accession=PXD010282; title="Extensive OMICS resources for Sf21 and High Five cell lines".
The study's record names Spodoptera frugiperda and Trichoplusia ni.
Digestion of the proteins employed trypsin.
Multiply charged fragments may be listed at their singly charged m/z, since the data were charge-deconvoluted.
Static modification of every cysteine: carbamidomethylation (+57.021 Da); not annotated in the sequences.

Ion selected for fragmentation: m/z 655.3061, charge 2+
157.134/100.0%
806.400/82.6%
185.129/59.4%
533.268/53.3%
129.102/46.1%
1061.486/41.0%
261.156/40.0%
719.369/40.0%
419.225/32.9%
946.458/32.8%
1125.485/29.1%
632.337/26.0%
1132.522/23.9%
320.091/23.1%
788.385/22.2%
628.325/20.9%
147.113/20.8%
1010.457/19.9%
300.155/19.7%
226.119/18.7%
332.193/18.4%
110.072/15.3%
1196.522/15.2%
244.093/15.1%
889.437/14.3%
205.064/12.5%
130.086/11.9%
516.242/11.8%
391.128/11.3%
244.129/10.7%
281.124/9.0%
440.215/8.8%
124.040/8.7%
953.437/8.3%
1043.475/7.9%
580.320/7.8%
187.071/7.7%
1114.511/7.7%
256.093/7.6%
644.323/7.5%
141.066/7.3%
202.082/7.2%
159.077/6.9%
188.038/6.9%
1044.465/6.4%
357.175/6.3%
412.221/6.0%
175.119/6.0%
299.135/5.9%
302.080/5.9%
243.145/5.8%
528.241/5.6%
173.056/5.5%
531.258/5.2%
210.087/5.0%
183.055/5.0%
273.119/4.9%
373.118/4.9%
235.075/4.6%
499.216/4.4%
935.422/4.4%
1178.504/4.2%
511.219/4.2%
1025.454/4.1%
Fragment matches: 157.134 [a2], 806.400 [y8], 185.129 [b2], 533.268 [y5], 129.102 [y1-H2O], 1061.486 [y11-CH4SO], 261.156 [y2], 719.369 [y7], 419.225 [y4], 946.458 [y10-CH4SO], 1125.485 [y11], 632.337 [y6], 1132.522 [y12-CH4SO], 320.091 [int. DGM[Oxidation]], 788.385 [y8-H2O], 147.113 [y1], 1010.457 [y10], 300.155 [b3], 332.193 [y3], 1196.522 [y12], 244.093 [int. ADG], 889.437 [y9-CH4SO], 205.064 [int. GM[Oxidation]], 130.086 [y1-NH3], 516.242 [y5-NH3], 391.128 [int. ADGM[Oxidation]], 244.129 [y2-NH3], 440.215 [b5-CH4SO], 953.437 [y9], 187.071 [int. AD], 141.066 [int. SA-H2O], 202.082 [int. NS], 159.077 [int. SA], 357.175 [b4], 243.145 [y2-H2O], 173.056 [int. DG], 273.119 [int. NSA], 235.075 [int. M[Oxidation]S], 935.422 [y9-H2O], 1178.504 [y12-H2O]
Top candidate: IADGM[Oxidation]SSVNSANK
Match confidence: 99%
PTMs: oxidation on M5 | Theoretical neutral mass: 1308.5980 Da | Precursor error: -0.3 ppm | Matched intensity: 83% | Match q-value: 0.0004